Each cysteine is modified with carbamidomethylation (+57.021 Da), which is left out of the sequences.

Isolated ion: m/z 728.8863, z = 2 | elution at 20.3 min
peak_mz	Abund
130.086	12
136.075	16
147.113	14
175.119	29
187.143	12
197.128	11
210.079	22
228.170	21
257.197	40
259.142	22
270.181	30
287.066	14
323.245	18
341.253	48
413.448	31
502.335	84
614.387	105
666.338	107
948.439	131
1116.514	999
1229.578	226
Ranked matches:
1. VKLPADLESEEAR | 0.90
Formula: C62H105N17O23 | Monoisotopic mass: 1455.7569 Da | Error: +0.8 ppm | Intensity explained: 56% | Cleavages seen: 3 of 12 | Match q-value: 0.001 | Source protein: Lysine--tRNA ligase (CHLRE_03g160500v5, A8J7C8) | Protein positions: 414-426 | Precursor neutral mass: 1455.758 Da | Order not shown by the fragments: V1-K2, P4-A12
Explained peaks: y1 (175.119), b2 (228.170), b3-H2O (323.245), b3 (341.253), y10 (1116.514)

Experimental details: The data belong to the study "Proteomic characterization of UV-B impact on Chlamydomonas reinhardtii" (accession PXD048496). Origin (species): Chlamydomonas reinhardtii. The sample: material: cells, membrane-enriched pellet; treatment: control (UV-B blocked); time: 16 h; medium: High Salt Medium. Cleavage enzyme: trypsin. Mass spectrometer used: Q Exactive HF.